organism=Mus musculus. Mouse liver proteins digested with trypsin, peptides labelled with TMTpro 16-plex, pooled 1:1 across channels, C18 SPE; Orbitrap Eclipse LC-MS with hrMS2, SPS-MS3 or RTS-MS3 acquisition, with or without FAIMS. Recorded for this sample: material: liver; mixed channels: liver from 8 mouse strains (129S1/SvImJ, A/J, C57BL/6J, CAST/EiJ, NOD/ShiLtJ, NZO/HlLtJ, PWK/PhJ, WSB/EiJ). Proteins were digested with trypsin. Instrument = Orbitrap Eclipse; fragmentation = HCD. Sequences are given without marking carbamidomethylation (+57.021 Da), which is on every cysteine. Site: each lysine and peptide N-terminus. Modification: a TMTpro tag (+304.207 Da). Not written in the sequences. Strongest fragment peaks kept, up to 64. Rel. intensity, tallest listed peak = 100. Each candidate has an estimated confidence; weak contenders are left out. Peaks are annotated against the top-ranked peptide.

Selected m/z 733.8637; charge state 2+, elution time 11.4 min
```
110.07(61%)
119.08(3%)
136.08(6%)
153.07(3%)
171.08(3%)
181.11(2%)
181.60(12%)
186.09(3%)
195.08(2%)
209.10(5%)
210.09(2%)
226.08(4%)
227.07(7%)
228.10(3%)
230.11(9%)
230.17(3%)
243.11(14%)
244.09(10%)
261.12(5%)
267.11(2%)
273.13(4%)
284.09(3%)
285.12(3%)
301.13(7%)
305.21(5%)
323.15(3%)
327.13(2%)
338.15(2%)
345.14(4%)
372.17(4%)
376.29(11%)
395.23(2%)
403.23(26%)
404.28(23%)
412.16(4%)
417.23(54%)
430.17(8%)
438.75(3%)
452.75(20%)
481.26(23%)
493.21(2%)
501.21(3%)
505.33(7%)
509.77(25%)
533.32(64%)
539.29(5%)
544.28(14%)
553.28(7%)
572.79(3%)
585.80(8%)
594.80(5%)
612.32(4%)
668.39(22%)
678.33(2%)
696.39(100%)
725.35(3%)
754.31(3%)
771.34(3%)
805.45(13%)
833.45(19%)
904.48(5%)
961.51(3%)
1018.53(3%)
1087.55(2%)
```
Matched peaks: y2 (261.12), y8 (771.34), b1 (404.28), b2 (533.32), b3 (696.39), b4 (833.45), b5 (904.48), b5++ (452.75), b6 (961.51), b6++ (481.26), b7 (1018.53), b7++ (509.77), b8++ (553.28), y2-H2O (243.11), y2-NH3 (244.09), y3-NH3 (345.14), y8-NH3 (754.31), b8-H2O (1087.55), b8-H2O++ (544.28), b9-H2O++ (594.80), a1 (376.29), a2 (505.33), a3 (668.39), a4 (805.45), precursor-NH3++ (725.35), int(HA-CO) (181.11), int(AGG) (186.09), int(HA) (209.10), int(TQ) (230.11), int(YH-CO) (273.13), int(YH) (301.13), int(HAGG) (323.15), int(YHA) (372.17), int(EYH-H2O) (412.16), int(EYH) (430.17), int(EYHA) (501.21), H immonium (110.07), Y immonium (136.08), intact tag (305.21)
Possible peptides:
- VEYHAGGSTQN: 0.99
Theoretical neutral mass: 1465.7122 Da; Matched intensity: 76%; Backbone bonds with an ion: 9 of 10; Species: Mus musculus; Termini: one end was not made by the enzyme; Order not shown by the fragments: Q10-N11